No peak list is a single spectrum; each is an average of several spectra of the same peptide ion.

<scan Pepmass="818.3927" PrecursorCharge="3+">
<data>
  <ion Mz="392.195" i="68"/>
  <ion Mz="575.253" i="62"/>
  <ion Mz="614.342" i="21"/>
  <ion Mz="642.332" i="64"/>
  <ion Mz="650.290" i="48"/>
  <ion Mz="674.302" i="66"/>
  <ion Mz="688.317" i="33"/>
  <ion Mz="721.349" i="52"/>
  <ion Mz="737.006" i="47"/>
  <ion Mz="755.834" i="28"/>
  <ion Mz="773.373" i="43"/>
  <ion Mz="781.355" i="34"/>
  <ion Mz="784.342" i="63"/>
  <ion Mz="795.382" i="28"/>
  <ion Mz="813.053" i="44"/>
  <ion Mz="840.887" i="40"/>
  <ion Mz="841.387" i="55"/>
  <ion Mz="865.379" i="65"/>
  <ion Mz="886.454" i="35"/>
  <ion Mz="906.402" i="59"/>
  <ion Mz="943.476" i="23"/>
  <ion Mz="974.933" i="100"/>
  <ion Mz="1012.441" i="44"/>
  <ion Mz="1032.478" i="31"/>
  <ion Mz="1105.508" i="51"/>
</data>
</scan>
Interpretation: LMFIHMLGYPTHFGQMEC(cam)LK (99%)
PTMs: carbamidomethylation on C18; Elemental formula: C112H169N27O27S4; Monoisotopic mass: 2452.1564 Da
Annotated peaks:
mz,ion
392.195,b3
575.253,y9 2+
614.342,a5
642.332,b5
674.302,y11 2+
721.349,b12 2+
737.006,y18 3+
755.834,y12 2+
773.373,b6
784.342,y13 2+
840.887,y14 2+
841.387,y14 2+ iso1
865.379,y7
886.454,b7
906.402,y15 2+
943.476,b8
974.933,y16 2+
1012.441,y8

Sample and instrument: The sample under study is from Zea mays. Fragmentation: CID.